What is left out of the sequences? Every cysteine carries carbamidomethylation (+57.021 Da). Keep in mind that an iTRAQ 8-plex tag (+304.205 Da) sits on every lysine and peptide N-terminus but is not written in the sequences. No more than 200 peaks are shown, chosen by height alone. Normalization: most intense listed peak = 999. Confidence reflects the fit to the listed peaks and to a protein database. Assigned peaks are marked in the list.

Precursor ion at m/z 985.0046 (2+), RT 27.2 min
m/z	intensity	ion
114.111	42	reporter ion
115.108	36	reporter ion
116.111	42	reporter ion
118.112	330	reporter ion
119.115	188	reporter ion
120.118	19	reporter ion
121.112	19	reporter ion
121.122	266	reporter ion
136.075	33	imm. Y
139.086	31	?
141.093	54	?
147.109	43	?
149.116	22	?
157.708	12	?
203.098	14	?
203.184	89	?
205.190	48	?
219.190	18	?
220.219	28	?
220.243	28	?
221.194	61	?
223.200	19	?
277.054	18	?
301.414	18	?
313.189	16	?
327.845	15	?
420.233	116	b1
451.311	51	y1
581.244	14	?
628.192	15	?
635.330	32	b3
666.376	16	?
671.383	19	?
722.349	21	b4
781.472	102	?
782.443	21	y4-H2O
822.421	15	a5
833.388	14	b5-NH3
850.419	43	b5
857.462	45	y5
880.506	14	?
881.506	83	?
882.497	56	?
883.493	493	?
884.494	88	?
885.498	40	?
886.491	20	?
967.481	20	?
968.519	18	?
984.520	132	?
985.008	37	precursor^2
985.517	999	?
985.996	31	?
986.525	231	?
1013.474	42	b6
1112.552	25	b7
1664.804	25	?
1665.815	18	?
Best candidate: DTNSQYVGEGYK
Estimated confidence: 99%
Competing matches: nothing close
Modified residues: only the fixed ones
Molecular formula: C72[13C]14H133N21[15N]2O29
Theoretical neutral mass: 1968.0050 Da
Precursor mass error: -5.3 ppm
Intensity explained: 33%
Precursor neutral mass: 1967.995 Da
Stretches of unproven order: T2-N3, G8-Y11

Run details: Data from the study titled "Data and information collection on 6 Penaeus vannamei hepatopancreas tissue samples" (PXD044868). The sample material stems from Penaeus vannamei. Recorded for this sample: material: hepatopancreas; treatment: white spot syndrome virus infection; time: 12 h post infection. Protease: trypsin. The data come from Q Exactive HF.